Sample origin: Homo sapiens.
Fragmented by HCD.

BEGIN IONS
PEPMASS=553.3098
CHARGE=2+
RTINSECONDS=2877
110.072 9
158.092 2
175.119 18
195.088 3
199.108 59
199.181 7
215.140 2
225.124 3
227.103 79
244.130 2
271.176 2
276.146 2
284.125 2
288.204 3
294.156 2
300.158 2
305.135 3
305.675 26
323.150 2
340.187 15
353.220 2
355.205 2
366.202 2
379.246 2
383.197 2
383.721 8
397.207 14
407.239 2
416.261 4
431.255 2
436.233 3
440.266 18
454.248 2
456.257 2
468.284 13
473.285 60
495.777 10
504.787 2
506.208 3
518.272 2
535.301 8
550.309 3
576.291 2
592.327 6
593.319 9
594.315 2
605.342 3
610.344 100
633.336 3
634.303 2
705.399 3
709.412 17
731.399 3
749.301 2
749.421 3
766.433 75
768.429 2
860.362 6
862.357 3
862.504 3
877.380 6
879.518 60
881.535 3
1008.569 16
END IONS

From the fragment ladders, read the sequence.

Precursor m/z 553.3098 at 2+ works out to 1104.605 Da neutral mass.

The y-ion series, read from the C-terminus, with a start of 19.018 (water plus a proton):
y1 175.119: +156.101 = R
y2 288.204: +113.085 = L/I
y3 416.261: +128.057 = Q
y4 473.285: +57.024 = G
y5 610.344: +137.059 = H
y6 709.412: +99.068 = V
y7 766.433: +57.021 = G
y8 879.518: +113.085 = L/I
y9 1008.569: +129.051 = E
Gap between the last y ion and the whole peptide (MH+): 97.04 = P

b ions in order from the N-terminus, measured from a proton (1.007):
b2 227.103: +226.096 = a gap that could be E + P
b3 340.187: +113.084 = L/I
b4 397.207: +57.020 = G
b6 633.336: +236.129 = a gap that could be H + V

Matched to PELGVHGQLR, 1104.604 Da calc. Telling L from I takes more than these masses.

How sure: very strong
Identified fragments:
110.072 → immonium H
158.092 → y1-NH3
175.119 → y1
195.088 → int(HG)
199.108 → a2
227.103 → b2
271.176 → y2-NH3
288.204 → y2
294.156 → int(GVH)
300.158 → int(ELG)
305.675 → y5^2
323.150 → int(HGQ)
340.187 → b3
383.721 → y7^2
397.207 → b4
407.239 → int(LGVH)
416.261 → y3
436.233 → int(HGQL)
440.266 → y8^2
456.257 → y4-NH3
473.285 → y4
495.777 → y9-H2O^2
504.787 → y9^2
593.319 → y5-NH3
605.342 → a6
610.344 → y5
633.336 → b6
709.412 → y6
766.433 → y7
879.518 → y8
1008.569 → y9